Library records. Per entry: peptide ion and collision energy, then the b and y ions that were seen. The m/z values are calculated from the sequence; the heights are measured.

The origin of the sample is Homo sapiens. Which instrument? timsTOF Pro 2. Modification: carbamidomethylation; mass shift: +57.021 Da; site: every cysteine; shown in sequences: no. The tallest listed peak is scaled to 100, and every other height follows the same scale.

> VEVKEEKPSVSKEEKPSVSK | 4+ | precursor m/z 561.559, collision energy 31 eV
    229.118 <52%> <b2>
    420.245 <41%> <y4>
    421.735 <3%> <b7^2>
    456.282 <11%> <b4>
    513.777 <40%> <b9^2>
    517.298 <46%> <y5>
    585.324 <100%> <b5>
    609.340 <39%> <y11^2>
    645.393 <17%> <y6>
    652.856 <31%> <y12^2>
    701.383 <46%> <y13^2>
    714.367 <29%> <b6>
    735.396 <38%> <b13^2>
    774.436 <28%> <y7>
    903.478 <31%> <y8>
    958.520 <32%> <y17^2>

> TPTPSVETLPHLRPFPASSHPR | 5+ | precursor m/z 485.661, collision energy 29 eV
    272.172 <40%> <y2>
    300.155 <25%> <b3>
    409.231 <28%> <y3>
    484.240 <28%> <b5>
    576.307 <46%> <y10^2>
    583.295 <50%> <y5>
    583.309 <13%> <b6>
    632.849 <72%> <y11^2>
    654.332 <19%> <y6>
    701.379 <64%> <y12^2>
    712.351 <28%> <b7>
    749.905 <100%> <y13^2>
    751.385 <35%> <y7>
    806.447 <42%> <y14^2>
    813.399 <22%> <b8>
    856.971 <33%> <y15^2>
    921.492 <27%> <y16^2>
    921.499 <37%> <b17^2>
    971.026 <23%> <y17^2>
    995.506 <13%> <y9>

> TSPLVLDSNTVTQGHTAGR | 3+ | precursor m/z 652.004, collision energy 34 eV
    232.140 <36%> <y2>
    286.140 <35%> <b3>
    303.178 <56%> <y3>
    399.224 <27%> <b4>
    404.225 <56%> <y4>
    414.210 <21%> <y8^2>
    498.292 <18%> <b5>
    541.284 <20%> <y5>
    598.306 <86%> <y6>
    611.376 <44%> <b6>
    614.805 <42%> <y12^2>
    672.319 <36%> <y13^2>
    726.364 <58%> <y7>
    726.403 <39%> <b7>
    728.861 <100%> <y14^2>
    778.395 <14%> <y15^2>
    827.412 <55%> <y8>
    834.937 <36%> <y16^2>
    883.463 <35%> <y17^2>
    926.480 <17%> <y9>
    927.478 <20%> <b9>
    1027.528 <8%> <y10>
    1028.526 <14%> <b10>
    1141.571 <23%> <y11>
    1228.603 <8%> <y12>
    1343.630 <14%> <y13>

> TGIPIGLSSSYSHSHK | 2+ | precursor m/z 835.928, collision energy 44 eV
    272.160 <61%> <b3>
    369.213 <65%> <b4>
    482.297 <87%> <b5>
    508.263 <48%> <y4>
    595.295 <7%> <y5>
    652.403 <95%> <b7>
    758.358 <57%> <y6>
    845.390 <63%> <y7>
    913.499 <40%> <b10>
    932.422 <34%> <y8>
    1019.454 <7%> <y9>
    1132.538 <100%> <y10>
    1189.560 <40%> <y11>
    1302.644 <76%> <y12>

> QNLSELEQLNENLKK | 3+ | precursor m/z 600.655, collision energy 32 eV
    243.109 <47%> <b2>
    275.208 <41%> <y2>
    356.193 <36%> <b3>
    388.292 <13%> <y3>
    443.225 <36%> <b4>
    502.335 <25%> <y4>
    558.306 <65%> <y9^2>
    572.267 <64%> <b5>
    614.848 <100%> <y10^2>
    631.377 <45%> <y5>
    679.370 <52%> <y11^2>
    685.352 <43%> <b6>
    722.886 <58%> <y12^2>
    745.420 <88%> <y6>
    779.428 <49%> <y13^2>
    814.394 <30%> <b7>
    836.449 <74%> <y14^2>
    858.504 <100%> <y7>
    942.453 <44%> <b8>
    986.563 <15%> <y8>
    1115.605 <28%> <y9>
    1357.732 <18%> <y11>

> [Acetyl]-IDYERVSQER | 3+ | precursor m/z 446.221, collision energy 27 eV
    387.714 <65%> <y6^2>
    452.236 <100%> <y7^2>
    519.252 <69%> <y4>
    533.767 <85%> <y8^2>
    563.235 <59%> <b4>
    591.281 <85%> <y9^2>
    774.422 <94%> <y6>
    903.464 <63%> <y7>

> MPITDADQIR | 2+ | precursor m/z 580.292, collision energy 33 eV
    229.101 <42%> <b2>
    342.185 <33%> <b3>
    416.262 <75%> <y3>
    443.232 <86%> <b4>
    531.289 <21%> <y4>
    558.259 <33%> <b5>
    602.326 <22%> <y5>
    717.353 <44%> <y6>
    744.323 <24%> <b7>
    818.400 <100%> <y7>
    931.484 <24%> <y8>
    1028.537 <13%> <y9>

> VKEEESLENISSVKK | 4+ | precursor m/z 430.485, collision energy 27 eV
    275.208 <100%> <y2>
    461.308 <61%> <y4>
    509.301 <85%> <y9^2>
    548.340 <62%> <y5>
    615.298 <58%> <b5>
    617.338 <62%> <y11^2>
    661.424 <35%> <y6>
    702.330 <57%> <b6>
    775.467 <64%> <y7>
    815.415 <56%> <b7>
    904.510 <38%> <y8>

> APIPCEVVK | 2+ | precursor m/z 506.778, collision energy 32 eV
    282.181 <49%> <b3>
    345.250 <53%> <y3>
    379.234 <57%> <b4>
    474.292 <39%> <y4>
    634.323 <18%> <y5>
    731.376 <100%> <y6>
    844.460 <37%> <y7>
    866.444 <45%> <b8>
    941.512 <47%> <y8>

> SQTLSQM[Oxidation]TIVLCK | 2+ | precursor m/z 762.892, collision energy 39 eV
    216.098 <65%> <b2>
    307.143 <64%> <y2>
    317.146 <59%> <b3>
    420.228 <51%> <y3>
    430.230 <48%> <b4>
    519.296 <100%> <y4>
    632.380 <64%> <y5>
    645.320 <60%> <b6>
    733.428 <76%> <y6>
    880.463 <48%> <y7>
    1006.487 <44%> <b9>
    1008.522 <36%> <y8>
    1095.554 <51%> <y9>
    1208.638 <45%> <y10>
    1309.685 <16%> <y11>
    1378.671 <29%> <b12>

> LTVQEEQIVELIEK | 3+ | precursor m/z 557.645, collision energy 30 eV
    502.324 <90%> <y4>
    571.309 <96%> <b5>
    631.366 <100%> <y5>
    700.351 <67%> <b6>
    730.435 <93%> <y6>
    828.410 <69%> <b7>
    843.519 <62%> <y7>

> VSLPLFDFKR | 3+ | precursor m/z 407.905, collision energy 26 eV
    450.282 <73%> <y3>
    461.761 <78%> <y7^2>
    565.309 <9%> <y4>
    657.397 <55%> <b6>
    712.378 <100%> <y5>
    825.462 <59%> <y6>
    922.515 <28%> <y7>
    1035.599 <43%> <y8>

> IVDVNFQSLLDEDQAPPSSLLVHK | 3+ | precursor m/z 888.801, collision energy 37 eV
    427.255 <45%> <b4>
    489.293 <100%> <y9^2>
    496.324 <67%> <y4>
    541.298 <100%> <b5>
    688.366 <48%> <b6>
    710.875 <97%> <y13^2>
    816.425 <60%> <b7>
    880.525 <43%> <y8>
    977.578 <39%> <y9>
    1048.615 <81%> <y10>
    1062.552 <78%> <y19^2>
    1119.574 <68%> <y20^2>
    1226.621 <43%> <y22^2>

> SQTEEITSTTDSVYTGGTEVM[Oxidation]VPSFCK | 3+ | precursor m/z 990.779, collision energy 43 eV
    216.098 <100%> <b2>
    317.146 <43%> <b3>
    454.212 <32%> <y3>
    541.244 <54%> <y4>
    556.759 <52%> <y9^2>
    575.231 <69%> <b5>
    607.283 <60%> <y10^2>
    638.297 <51%> <y5>
    664.305 <54%> <y12^2>
    688.315 <22%> <b6>
    737.365 <46%> <y6>
    789.362 <55%> <b7>
    796.360 <62%> <y14^2>
    845.894 <59%> <y15^2>
    884.400 <46%> <y7>
    889.410 <25%> <y16^2>
    977.442 <58%> <b9>
    983.469 <49%> <y8>
    1112.511 <21%> <y9>
    1193.517 <43%> <b11>
    1198.553 <45%> <y22^2>
    1213.559 <18%> <y10>
    1270.581 <25%> <y11>
    1280.549 <36%> <b12>
    1327.602 <37%> <y12>
    1378.120 <21%> <y25^2>
    1591.713 <49%> <y14>